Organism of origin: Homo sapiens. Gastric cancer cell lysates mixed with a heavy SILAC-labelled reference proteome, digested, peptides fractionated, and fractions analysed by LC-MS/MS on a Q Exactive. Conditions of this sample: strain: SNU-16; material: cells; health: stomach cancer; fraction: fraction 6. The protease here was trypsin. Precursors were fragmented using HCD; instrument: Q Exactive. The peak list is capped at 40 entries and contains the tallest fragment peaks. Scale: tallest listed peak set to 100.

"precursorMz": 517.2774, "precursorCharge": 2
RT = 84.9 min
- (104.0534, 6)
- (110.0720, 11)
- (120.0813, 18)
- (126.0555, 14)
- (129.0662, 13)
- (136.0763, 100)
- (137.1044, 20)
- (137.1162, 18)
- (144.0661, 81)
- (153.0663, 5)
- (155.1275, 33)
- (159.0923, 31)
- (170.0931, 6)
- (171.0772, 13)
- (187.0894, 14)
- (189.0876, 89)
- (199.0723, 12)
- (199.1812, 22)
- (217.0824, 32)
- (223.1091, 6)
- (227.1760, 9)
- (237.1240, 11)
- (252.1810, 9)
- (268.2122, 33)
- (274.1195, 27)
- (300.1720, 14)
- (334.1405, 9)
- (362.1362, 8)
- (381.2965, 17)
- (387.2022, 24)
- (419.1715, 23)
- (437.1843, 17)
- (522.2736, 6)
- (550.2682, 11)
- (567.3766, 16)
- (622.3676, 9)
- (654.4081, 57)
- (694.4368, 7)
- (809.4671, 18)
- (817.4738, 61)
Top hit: DTYSWLLK[Label:13C(6)15N(2)], secure, 99%
Modified residues: a heavy SILAC label on K8; Precursor mass error: +3.0 ppm; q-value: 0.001; Neutral mass: 1032.540 Da; Order taken from the database: D1-T2
Labelled peaks: y1 +K[Label:13C(6)15N(2)] (155.13), y2 +L (268.21), y3 +L (381.30), y4 +W (567.38), y5 +S (654.41), y6 +Y (817.47), b2 +DT (217.08), y1-H2O (137.12), b2-H2O (199.07), b3-H2O (362.14), a2 (189.09), int(LL-CO) (199.18), int(LL) (227.18), int(SW) (274.12), int(WL) (300.17), int(SWL) (387.20), int(YSW-H2O) (419.17), int(YSW) (437.18), int(YSWL) (550.27), imm(Y) (136.08), imm(W) (159.09)